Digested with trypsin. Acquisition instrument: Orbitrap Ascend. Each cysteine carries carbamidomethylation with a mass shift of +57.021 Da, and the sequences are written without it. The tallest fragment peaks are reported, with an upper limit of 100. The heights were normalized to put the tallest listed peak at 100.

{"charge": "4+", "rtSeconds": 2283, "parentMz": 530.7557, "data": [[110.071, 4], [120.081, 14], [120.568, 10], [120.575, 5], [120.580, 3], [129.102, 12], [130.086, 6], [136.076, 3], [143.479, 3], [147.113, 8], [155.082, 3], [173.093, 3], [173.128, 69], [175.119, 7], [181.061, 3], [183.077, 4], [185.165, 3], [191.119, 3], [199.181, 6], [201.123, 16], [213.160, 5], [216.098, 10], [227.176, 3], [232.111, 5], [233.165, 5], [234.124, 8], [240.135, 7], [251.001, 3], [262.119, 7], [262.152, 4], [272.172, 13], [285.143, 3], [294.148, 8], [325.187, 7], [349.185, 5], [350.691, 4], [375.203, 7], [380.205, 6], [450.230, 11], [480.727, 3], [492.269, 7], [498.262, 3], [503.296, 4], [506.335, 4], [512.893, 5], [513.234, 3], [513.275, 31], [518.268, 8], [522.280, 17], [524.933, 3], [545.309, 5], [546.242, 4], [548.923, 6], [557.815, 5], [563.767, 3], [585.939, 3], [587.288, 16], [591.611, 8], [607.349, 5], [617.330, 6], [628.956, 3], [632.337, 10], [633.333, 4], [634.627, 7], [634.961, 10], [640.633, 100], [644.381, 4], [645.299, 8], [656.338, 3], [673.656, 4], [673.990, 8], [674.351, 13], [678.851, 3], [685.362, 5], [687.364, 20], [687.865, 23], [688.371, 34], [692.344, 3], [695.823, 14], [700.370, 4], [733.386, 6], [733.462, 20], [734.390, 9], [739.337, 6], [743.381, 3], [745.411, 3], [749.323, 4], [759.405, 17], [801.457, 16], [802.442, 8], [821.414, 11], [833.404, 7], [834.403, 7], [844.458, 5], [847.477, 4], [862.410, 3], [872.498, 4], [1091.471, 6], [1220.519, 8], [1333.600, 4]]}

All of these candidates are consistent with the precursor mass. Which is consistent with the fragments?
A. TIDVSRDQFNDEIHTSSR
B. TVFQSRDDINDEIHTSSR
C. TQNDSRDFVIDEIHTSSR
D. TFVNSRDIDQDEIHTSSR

Best fit: B
How many b and y ions match? 10 for A, 14 for B, 9 for C and 10 for D.

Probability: 99%
Annotated peaks: 640.63 [y16^3], 173.13 [a2], 201.12 [b2], 587.29 [y5], 120.08 [imm. F], 450.23 [y4], 591.61 [y15^3], 294.15 [y5^2], 673.99 [y17^3 13C], 175.12 [y1], 834.40 [b7], 375.20 [int. VFQ], 548.92 [y14^3], 349.19 [y3], 700.37 [y6], 110.07 [imm. H], 673.66 [y17^3], 350.69 [y6^2], 262.15 [y2], 285.14 [y5-18^2], 480.73 [y16^4]